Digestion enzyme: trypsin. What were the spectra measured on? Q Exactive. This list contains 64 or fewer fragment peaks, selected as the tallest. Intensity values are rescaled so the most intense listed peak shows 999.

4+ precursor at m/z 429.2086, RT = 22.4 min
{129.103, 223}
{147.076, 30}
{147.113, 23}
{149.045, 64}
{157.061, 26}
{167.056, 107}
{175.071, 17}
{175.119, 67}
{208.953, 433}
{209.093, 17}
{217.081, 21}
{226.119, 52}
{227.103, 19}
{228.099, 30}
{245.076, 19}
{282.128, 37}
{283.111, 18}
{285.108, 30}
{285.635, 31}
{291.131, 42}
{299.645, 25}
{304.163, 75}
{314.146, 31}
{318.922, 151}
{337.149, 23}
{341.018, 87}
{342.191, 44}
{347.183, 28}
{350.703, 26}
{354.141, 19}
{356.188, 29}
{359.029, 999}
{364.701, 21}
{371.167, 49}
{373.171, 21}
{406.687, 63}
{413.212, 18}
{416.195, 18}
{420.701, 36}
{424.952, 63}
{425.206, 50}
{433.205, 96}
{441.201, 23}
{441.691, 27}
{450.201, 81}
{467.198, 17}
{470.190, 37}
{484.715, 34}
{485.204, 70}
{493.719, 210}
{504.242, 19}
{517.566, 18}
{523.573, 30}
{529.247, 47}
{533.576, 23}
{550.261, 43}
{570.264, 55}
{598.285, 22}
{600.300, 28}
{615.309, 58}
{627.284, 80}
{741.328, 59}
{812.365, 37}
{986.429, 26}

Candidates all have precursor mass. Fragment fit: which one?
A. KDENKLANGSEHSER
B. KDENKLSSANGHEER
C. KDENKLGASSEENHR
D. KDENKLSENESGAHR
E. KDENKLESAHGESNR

B, namely KDENKLSSANGHEER.

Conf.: 99%
Interpreted peaks:
y1 175.119
b2-H2O 226.119
b2-NH3 227.103
y4++ 285.635
b5-NH3++ 299.645
y2 304.163
y5++ 314.146
b6-NH3++ 356.188
b6++ 364.701
y6++ 371.167
b3 373.171
y7++ 406.687
p-NH3++++ 424.952
p-NH3++++ iso1 425.206
y3 433.205
y8-H2O++ 441.201
y8-NH3++ 441.691
y8++ 450.201
b4-NH3 470.190
y9-H2O++ 484.715
y9-NH3++ 485.204
y9++ 493.719
y14+++ 529.247
y10++ 550.261
y4 570.264
b5-NH3 598.285
b5 615.309
y5 627.284
y6 741.328
y7 812.365
y9 986.429